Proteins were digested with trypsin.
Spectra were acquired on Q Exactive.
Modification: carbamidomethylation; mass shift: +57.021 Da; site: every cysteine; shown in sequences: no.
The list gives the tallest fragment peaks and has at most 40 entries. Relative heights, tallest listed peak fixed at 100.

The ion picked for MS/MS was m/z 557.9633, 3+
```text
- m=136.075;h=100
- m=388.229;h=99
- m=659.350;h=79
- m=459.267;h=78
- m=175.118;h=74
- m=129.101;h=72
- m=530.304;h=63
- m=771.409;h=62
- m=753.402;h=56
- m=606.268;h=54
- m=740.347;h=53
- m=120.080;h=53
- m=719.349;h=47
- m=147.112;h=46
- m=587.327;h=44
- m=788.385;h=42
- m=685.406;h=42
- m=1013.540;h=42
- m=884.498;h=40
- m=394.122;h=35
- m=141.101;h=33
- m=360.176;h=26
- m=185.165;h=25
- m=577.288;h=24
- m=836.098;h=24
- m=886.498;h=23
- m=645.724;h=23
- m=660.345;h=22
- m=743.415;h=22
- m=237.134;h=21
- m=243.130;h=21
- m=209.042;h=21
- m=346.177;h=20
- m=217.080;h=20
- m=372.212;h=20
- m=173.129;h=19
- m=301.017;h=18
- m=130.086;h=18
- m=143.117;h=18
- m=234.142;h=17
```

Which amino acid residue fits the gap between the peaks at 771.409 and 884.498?
The residue matching the gap of 113.089 is leucine or isoleucine (L/I), residue mass 113.084.

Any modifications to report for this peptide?
No, nothing to report.

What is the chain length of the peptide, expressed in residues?
The peptide has 16 residues.

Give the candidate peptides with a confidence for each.
YGRPLPSLEEAAGGVR
How sure: firm, 99%

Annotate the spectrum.
136.075 is immonium Y; 388.229 is y4+; 659.350 is y7+; 459.267 is y5+; 175.118 is y1+; 530.304 is y6+; 771.409 is b7+; 753.402 is b7-H2O+; 587.327 is b5+; 788.385 is y8+; 1013.540 is b9+; 884.498 is b8+; 743.415 is a7+